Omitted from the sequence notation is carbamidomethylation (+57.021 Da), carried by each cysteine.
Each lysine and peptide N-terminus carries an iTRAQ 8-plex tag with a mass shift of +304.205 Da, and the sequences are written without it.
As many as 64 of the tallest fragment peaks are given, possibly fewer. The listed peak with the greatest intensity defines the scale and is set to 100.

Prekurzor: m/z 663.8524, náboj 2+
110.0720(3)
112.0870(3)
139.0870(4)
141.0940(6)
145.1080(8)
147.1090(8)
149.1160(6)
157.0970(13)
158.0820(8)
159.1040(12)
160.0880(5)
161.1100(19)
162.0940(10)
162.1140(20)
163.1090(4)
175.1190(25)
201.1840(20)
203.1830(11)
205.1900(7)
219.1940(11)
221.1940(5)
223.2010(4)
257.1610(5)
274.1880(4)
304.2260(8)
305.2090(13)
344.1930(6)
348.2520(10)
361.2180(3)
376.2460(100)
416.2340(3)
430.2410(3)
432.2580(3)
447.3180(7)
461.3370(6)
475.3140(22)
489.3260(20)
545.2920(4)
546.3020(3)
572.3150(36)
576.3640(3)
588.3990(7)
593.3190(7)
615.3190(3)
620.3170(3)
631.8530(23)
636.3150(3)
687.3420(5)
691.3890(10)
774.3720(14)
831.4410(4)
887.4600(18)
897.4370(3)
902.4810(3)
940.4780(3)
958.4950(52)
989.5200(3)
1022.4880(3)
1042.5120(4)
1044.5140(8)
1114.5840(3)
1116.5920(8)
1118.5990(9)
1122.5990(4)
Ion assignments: y1 at 175.1190, y2 at 274.1880, y3 at 361.2180, y4 at 432.2580, y6 at 636.3150, b1 at 376.2460, b2 at 489.3260, b3 at 576.3640, b4 at 691.3890, y2-17 at 257.1610, y3-17 at 344.1930, y6-64 at 572.3150, y7-64 at 687.3420, y8-64 at 774.3720, y9-64 at 887.4600, b7-64 at 902.4810, b8-64 at 989.5200, a1 at 348.2520, a2 at 461.3370, parent-64^2+ at 631.8530, imm(R-17) at 112.0870, tag ion at 305.2090
Rank 1: ALSDM(ox)GASVR
Match confidence: secure, 99%
Theoretical neutral mass: 1325.6916 Da; Explained intensity: 47%; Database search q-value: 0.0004; Protein match: NmrA-like domain-containing protein (PTTT1_LOCUS7629, A0A8J9S3J2); Protein positions: 26-35; Protein's organism: Phaeodactylum tricornutum

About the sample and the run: Taxon: Phaeodactylum tricornutum. The sample: material: cells. Protein cleavage by trypsin. The mass spectrometer used for acquisition was LTQ Orbitrap Velos.